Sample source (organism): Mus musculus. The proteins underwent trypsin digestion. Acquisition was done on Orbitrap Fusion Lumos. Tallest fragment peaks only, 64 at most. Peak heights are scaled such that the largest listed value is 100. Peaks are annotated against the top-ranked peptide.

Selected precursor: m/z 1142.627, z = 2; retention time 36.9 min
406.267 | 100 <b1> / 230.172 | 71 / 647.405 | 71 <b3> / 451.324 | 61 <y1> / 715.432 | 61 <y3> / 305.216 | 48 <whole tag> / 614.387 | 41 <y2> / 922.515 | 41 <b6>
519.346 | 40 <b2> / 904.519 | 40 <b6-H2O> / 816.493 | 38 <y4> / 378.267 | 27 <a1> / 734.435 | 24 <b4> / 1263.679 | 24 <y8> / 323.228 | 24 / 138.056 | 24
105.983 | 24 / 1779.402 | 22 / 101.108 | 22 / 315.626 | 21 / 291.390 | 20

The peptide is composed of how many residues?
The peptide is 15 residues long.

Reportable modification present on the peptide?
Yes. What should be reported: a TMTpro tag on the N-terminus, carbamidomethylation on C10 and a TMTpro tag on K15.

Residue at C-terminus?
Lysine, symbol K.

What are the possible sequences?
(+304.21)-TIQSSTVSSC(+57.02)ITTYK(+304.21), probability 99%

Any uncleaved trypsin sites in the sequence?
Missed sites: 0.